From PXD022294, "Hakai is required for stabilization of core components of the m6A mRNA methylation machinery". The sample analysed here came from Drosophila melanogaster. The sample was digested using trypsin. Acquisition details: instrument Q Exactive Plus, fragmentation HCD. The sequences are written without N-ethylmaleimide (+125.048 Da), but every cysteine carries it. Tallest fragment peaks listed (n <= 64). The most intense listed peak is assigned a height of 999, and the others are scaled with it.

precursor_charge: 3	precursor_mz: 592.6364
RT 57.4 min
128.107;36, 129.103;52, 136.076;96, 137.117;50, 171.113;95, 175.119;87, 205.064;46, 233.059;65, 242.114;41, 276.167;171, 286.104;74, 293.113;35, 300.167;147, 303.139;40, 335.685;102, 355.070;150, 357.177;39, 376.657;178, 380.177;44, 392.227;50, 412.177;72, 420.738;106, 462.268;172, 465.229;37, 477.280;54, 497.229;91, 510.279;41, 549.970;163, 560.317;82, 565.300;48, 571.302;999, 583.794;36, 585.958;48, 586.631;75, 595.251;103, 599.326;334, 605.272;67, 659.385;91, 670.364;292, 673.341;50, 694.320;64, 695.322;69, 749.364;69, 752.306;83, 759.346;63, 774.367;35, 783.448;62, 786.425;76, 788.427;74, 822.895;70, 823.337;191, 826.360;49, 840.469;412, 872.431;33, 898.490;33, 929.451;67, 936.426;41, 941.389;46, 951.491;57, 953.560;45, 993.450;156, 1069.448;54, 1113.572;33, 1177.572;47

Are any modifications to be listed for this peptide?
Yes, record oxidation on M3 and oxidation on M6.

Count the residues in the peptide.
It has 16 residues.

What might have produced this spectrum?
REM[+15.9949]TAM[+15.9949]ALGLAHSLSR
Probability correct: 0.99
Competing matches: n/a

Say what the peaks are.
171.113  int(LG)
175.119  y1
300.167  y5^2
303.139  b5^2
335.685  y6^2
376.657  b6^2
392.227  y7^2
412.177  b7^2
420.738  y8^2
462.268  y4
477.280  y9^2
497.229  b9^2
571.302  parent-64^3
586.631  parent-18^3
599.326  y5
605.272  b5
670.364  y6
749.364  b14-17^2
752.306  b6
759.346  b7-64
783.448  y7
823.337  b7
840.469  y8
872.431  b8-64
929.451  b9-64
936.426  b8
953.560  y9
993.450  b9
1113.572  b11-64
1177.572  b11